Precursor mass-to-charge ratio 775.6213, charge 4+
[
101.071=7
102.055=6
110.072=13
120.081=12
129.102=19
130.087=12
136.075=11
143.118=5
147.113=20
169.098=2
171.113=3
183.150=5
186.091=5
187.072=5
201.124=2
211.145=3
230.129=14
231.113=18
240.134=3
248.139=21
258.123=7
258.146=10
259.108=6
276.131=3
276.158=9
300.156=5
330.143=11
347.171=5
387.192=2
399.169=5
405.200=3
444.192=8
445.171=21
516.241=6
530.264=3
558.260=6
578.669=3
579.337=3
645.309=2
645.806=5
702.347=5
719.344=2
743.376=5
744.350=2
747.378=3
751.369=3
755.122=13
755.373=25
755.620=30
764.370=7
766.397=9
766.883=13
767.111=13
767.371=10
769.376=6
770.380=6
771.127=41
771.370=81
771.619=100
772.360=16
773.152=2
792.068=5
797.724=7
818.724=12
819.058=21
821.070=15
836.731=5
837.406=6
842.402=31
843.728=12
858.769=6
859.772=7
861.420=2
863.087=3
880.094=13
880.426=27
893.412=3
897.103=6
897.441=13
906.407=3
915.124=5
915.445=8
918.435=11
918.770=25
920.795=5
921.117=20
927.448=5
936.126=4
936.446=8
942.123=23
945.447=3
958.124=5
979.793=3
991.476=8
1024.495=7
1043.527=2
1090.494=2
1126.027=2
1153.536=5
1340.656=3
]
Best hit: QFADIAYNYRHGQPIPRVEYM[Oxidation]EEEK
ID confidence: 90%
Also possible: n/a
Chemical formula: C138H203N37O43S
Theoretical neutral mass: 3098.4556 Da
Matched intensity: 59%
Bond coverage: 10 of 24
Protein match: Phenylalanine-4-hydroxylase (PAH, P00439)
Residues: 160-184
Matched peaks: a1 at 101.071, immonium E at 102.055, immonium H at 110.072, immonium F at 120.081, y1-H2O at 129.102, y1-NH3 at 130.087, immonium Y at 136.075, y1 at 147.113, a2 at 248.139, b2-H2O at 258.123, y2-H2O at 258.146, b2-NH3 at 259.108, b2 at 276.131, y2 at 276.158, int ADI at 300.156, b3-NH3 at 330.143, b3 at 347.171, y3-H2O at 387.192, y3 at 405.200, b4-H2O at 444.192, b4-NH3 at 445.171, b5-NH3 at 558.260, y18^3+ at 764.370, precursor-H2O^4+ at 771.127, precursor-NH3^4+ at 771.370, precursor-NH3^4+ iso1 at 771.619, y19^3+ at 818.724, y19^3+ iso1 at 819.058, y20^3+ at 842.402, y21^3+ at 880.094, y21^3+ iso1 at 880.426, b8-NH3 at 906.407, y22^3+ at 918.435, y22^3+ iso1 at 918.770, b16-H2O^2+ at 927.448, b16^2+ at 936.446, b23^3+ at 942.123

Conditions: Organism(s): Homo sapiens. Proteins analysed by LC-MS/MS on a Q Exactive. Sample conditions: method: Q Exactive, LC-MS/MS. Cleaved with trypsin. Frag. method: HCD.